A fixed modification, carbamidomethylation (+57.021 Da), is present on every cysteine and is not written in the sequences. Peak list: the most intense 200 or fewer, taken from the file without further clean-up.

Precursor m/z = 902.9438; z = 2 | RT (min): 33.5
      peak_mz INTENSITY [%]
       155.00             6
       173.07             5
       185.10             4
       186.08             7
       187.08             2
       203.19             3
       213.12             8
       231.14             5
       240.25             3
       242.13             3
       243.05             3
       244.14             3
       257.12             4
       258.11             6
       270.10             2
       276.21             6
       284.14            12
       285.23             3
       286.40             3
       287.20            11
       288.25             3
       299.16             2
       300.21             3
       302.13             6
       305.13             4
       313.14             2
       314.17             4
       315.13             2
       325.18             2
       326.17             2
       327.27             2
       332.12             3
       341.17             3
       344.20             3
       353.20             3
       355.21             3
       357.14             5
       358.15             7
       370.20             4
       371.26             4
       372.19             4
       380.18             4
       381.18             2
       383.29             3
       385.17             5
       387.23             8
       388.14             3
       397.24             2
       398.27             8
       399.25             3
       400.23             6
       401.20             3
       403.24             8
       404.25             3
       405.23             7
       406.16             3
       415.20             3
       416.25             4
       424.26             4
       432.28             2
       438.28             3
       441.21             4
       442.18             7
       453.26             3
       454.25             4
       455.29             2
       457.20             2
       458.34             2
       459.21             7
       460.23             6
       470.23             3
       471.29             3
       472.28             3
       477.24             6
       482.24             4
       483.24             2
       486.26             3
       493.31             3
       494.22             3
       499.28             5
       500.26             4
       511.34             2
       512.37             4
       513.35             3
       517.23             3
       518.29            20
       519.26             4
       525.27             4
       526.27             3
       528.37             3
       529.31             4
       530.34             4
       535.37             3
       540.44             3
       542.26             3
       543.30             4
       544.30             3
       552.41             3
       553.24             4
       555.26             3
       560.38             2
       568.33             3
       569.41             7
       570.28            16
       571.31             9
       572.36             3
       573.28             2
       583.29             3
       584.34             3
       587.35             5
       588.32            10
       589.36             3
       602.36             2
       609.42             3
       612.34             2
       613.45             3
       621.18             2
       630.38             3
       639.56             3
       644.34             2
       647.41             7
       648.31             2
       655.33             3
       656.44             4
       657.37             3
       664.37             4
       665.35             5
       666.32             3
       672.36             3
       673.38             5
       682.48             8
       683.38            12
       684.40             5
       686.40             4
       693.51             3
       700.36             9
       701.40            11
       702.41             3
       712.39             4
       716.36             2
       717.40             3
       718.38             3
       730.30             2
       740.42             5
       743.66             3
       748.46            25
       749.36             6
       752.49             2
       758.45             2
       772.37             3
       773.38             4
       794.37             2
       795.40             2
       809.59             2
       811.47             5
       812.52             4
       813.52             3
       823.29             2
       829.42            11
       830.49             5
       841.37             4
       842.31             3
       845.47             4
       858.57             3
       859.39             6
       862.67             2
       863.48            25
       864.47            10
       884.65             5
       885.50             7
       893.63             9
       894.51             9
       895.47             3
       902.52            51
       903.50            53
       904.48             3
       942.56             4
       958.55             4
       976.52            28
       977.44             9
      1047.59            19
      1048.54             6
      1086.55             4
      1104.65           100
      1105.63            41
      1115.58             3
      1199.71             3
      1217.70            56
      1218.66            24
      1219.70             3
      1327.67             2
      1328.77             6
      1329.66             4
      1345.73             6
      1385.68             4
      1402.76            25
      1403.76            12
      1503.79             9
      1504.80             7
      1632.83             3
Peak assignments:
  276.21 y2 +EK
  405.23 y3 +E
  518.29 y4 +L
  647.41 y5 +E
  748.46 y6 +T
  863.48 y7 +D
  976.52 y8 +L
  1047.59 y9 +A
  1104.65 y10 +G
  1217.70 y11 +L
  1345.73 y12 +Q
  1402.76 y13 +G
  1503.79 y14 +T
  1632.83 y15 +E
  173.07 b2 +AT
  302.13 b3 +E
  403.24 b4 +T
  588.32 b6 +GQ
  701.40 b7 +L
  758.45 b8 +G
  829.42 b9 +A
  942.56 b10 +L
  387.23 y3-H2O
  630.38 y5-NH3
  845.47 y7-H2O
  958.55 y8-H2O
  1086.55 y10-H2O
  1199.71 y11-H2O
  284.14 b3-H2O
  570.28 b6-H2O
  683.38 b7-H2O
  740.42 b8-H2O
  811.47 b9-H2O
  432.28 a5
  404.25 b4 isotope
  406.16 y3 isotope
  519.26 y4 isotope
  589.36 b6 isotope
  648.31 y5 isotope
  702.41 b7 isotope
  749.36 y6 isotope
  830.49 b9 isotope
  864.47 y7 isotope
  977.44 y8 isotope
  1048.54 y9 isotope
  1105.63 y10 isotope
  1218.66 y11 isotope
  1403.76 y13 isotope
  1504.80 y14 isotope
Rank 1: ATETGQLGALDTELEEK, almost certain, 99%
Formula: C75H125N19O32; Calculated monoisotopic mass: 1803.8738 Da; Mass error: -0.4 ppm; Explained intensity: 48%; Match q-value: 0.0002; Measured neutral mass: 1803.873 Da

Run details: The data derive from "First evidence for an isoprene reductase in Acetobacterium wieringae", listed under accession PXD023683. Conditions of this sample: organism: enrichment culture (Acetobacterium wieringae and Comamonas sp.); material: cells; medium: H2/bicarbonate minimal medium; treatment: isoprene; time: 10 days. Peptides were produced with trypsin as the protease. Mass spectrometer Orbitrap Fusion Lumos, fragmentation HCD. Expect fragment mass errors of up to 0.5 m/z.